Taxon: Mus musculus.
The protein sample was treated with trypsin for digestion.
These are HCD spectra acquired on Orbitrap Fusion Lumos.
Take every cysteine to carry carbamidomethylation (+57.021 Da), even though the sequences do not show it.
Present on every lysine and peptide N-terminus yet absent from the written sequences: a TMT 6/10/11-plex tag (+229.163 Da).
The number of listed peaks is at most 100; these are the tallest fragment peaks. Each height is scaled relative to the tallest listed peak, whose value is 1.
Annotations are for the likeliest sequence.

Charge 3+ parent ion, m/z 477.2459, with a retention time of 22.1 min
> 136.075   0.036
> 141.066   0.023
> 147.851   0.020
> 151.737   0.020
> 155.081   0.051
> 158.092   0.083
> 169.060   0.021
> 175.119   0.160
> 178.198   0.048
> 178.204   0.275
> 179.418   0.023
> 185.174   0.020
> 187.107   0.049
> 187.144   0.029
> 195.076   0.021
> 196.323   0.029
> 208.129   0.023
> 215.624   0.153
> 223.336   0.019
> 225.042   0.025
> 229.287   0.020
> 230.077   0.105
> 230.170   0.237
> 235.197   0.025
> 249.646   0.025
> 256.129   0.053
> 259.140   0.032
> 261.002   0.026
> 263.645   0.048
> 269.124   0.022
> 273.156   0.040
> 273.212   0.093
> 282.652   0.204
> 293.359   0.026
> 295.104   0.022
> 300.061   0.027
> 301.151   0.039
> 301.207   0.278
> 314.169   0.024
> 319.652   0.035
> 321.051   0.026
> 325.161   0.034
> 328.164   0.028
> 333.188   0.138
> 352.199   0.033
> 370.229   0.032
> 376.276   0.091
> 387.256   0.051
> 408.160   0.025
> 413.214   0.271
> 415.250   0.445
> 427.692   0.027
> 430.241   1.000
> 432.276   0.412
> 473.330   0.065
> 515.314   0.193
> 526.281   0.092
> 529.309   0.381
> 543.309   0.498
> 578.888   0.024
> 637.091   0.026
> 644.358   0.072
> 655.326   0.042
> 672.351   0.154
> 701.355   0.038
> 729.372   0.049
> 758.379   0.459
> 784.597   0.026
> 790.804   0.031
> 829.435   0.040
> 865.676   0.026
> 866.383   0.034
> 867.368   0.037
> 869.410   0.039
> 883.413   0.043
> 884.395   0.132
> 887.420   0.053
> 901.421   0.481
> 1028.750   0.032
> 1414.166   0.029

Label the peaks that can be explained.
430.241 (y4), 543.309 (b3), 901.421 (b7), 758.379 (y8), 415.250 (b2), 529.309 (y5), 301.207 (b1), 413.214 (y4-NH3), 230.170 (tag ion), 515.314 (a3), 175.119 (y1), 672.351 (b4), 215.624 (y4++), 333.188 (y3), 884.395 (b7-NH3), 230.077 (int(GGD)), 273.212 (a1), 526.281 (b3-NH3), 158.092 (y1-NH3), 644.358 (a4), 256.129 (int(PGT)), 887.420 (y9), 155.081 (int(PG)), 387.256 (a2), 729.372 (b5), 883.413 (b7-H2O), 655.326 (b4-NH3), 869.410 (y9-H2O), 701.355 (y7), 259.140 (y2-NH3)

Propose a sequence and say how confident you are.
ANQEGGDVPGTR - 99%

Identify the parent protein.
Low density lipoprotein receptor adapter protein 1 (Ldlrap1, Q8C142), residues 184 to 195.

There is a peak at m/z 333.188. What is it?
m/z 333.188 = y3; the last 3 residues (GTR), charge 1+.

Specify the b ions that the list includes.
b1, b2, b3, b4, b5 and b7.